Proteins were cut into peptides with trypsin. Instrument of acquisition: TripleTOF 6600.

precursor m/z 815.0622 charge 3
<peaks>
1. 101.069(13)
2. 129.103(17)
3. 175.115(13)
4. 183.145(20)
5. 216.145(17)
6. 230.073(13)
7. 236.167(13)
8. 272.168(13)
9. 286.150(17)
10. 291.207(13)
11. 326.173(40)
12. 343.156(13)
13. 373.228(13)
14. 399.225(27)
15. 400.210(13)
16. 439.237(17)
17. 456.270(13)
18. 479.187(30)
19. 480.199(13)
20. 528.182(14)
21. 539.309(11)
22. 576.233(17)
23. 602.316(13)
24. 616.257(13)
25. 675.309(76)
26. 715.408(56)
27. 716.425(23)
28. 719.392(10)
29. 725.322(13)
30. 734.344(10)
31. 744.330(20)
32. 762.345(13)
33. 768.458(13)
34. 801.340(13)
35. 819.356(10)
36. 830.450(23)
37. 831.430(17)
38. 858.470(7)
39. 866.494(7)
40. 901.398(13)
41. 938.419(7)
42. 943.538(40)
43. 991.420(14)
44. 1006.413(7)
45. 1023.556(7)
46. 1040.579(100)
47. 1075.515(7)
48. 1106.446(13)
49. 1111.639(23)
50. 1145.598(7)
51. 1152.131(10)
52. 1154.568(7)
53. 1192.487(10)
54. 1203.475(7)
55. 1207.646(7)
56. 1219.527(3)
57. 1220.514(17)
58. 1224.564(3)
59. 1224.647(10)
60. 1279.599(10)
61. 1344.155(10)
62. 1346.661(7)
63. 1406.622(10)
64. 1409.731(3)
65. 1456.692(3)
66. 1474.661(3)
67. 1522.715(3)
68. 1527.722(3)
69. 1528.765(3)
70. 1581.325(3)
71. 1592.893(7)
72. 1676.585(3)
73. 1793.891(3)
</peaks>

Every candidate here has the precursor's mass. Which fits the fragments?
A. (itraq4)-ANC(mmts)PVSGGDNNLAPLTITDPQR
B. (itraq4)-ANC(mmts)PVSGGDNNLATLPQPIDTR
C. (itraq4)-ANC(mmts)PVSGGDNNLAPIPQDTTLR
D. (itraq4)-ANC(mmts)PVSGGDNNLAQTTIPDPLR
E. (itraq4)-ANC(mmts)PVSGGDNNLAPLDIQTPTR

Candidate E: (itraq4)-ANC(mmts)PVSGGDNNLAPLDIQTPTR. The counts of b and y ions that match are 10 for A, 8 for B, 10 for C, 8 for D and 12 for E.

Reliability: 0.99
Ion assignments:
  216.145 b(1)
  326.173 internal PLD
  479.187 b(3)
  576.233 b(4)
  602.316 y(5)
  675.309 b(5)
  715.408 y(6)
  734.344 a(6)
  744.330 b(6)-H2O
  762.345 b(6)
  801.340 b(7)-H2O
  819.356 b(7)
  830.450 y(7)
  943.538 y(8)
  991.420 b(9)
  1023.556 y(9)-NH3
  1040.579 y(9)
  1207.646 y(11)-NH3